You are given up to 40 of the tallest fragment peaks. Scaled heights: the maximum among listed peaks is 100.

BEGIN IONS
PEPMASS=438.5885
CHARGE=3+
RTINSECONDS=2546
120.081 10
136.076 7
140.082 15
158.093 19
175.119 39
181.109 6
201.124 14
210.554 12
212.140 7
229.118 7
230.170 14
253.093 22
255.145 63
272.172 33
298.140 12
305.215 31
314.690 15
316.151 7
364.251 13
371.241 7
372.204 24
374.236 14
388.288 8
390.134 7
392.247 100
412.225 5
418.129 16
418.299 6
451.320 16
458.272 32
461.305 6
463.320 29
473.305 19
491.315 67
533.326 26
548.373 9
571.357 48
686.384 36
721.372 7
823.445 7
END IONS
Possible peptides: {"[+304.2071]-SVHDLSVPR": "99%"}
Molecular formula: C51[13C]7H97N15[15N]2O17
Calculated monoisotopic mass: 1312.7424 Da
Bond coverage: 8 of 8
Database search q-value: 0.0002
Protein match: Mitochondrial carnitine/acylcarnitine carrier protein (Slc25a20, P97521)
Protein's organism: Rattus norvegicus
Precursor neutral mass: 1312.744 Da
Residues the ladder does not order: none
Annotation: 158.093 is y1-NH3; 175.119 is y1; 201.124 is internal LS; 229.118 is internal DL; 253.093 is internal HD; 255.145 is y2-NH3; 272.172 is y2; 298.140 is internal DLS-H2O; 305.215 is whole tag; 314.690 is b3^2+; 316.151 is internal DLS; 364.251 is a1; 371.241 is y3; 372.204 is b4^2+; 392.247 is b1; 412.225 is y7^2+; 458.272 is y4; 463.320 is a2; 473.305 is b2-H2O; 491.315 is b2; 571.357 is y5; 686.384 is y6; 823.445 is y7

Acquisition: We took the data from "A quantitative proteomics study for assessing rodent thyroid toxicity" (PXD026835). The sample comes from Rattus norvegicus. Tissue lysed in RIPA buffer with inhibitors; SP3 digestion with trypsin; TMTpro 16-plex labelling; two fractions; nano-LC (UltiMate 3000, NanoMate ESI) on Q Exactive HF, top-15 data-dependent acquisition. Sample conditions: strain: Wistar (RjHan:WI), male; material: liver; fraction: 1. Proteins were proteolysed with trypsin. MS2 spectra: HCD, acquired on Q Exactive HF.